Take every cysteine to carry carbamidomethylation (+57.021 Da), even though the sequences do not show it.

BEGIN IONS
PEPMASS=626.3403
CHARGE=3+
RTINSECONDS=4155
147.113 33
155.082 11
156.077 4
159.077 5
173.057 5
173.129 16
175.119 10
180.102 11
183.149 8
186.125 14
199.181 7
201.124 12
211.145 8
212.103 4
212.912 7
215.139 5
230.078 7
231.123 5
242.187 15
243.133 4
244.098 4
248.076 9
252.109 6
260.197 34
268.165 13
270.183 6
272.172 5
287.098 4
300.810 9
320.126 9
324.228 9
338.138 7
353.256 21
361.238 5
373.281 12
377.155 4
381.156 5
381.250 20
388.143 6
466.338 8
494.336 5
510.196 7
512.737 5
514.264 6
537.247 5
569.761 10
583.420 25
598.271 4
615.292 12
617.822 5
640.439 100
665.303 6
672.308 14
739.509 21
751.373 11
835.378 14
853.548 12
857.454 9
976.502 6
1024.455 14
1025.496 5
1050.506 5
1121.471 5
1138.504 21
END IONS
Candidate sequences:
  IKHNEETGDNVGPLIIK [very high, 99%]
Intensity explained: 59% | Bonds covered: 9 of 16 | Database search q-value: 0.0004 | Protein: CDGSH iron-sulfur domain-containing protein 1 (Cisd1, B0K020) | Species: Rattus norvegicus | Cleavage: one end was not made by the enzyme
Peaks accounted for: 147.11 [y_1], 260.20 [y_2], 373.28 [y_3], 583.42 [y_5], 640.44 [y_6], 739.51 [y_7], 853.55 [y_8], 242.19 [b_2], 751.37 [b_6], 512.74 [b_9(2+)], 1138.50 [b_10], 569.76 [b_10(2+)], 361.24 [b_3-18], 857.45 [b_16-17(2+)], 155.08 [internal GP], 159.08 [internal TG], 173.06 [internal GD], 183.15 [internal PL-28], 211.15 [internal PL], 230.08 [internal DN], 252.11 [internal HN], 268.17 [internal GPL], 287.10 [internal GDN], 324.23 [internal PLI], 381.25 [internal GPLI], 388.14 [internal TGDN], 510.20 [internal HNEE]

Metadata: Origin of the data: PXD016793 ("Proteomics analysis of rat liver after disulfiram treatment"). The material is from Rattus norvegicus. Sample conditions: strain: Sprague-Dawley; material: liver; treatment: none (standard diet alone); dose: 0 mg/kg body weight; medium: standard diet; time: 12 weeks. The peptides come from proteins digested with trypsin. Spectra were acquired by HCD fragmentation; the instrument was Q Exactive.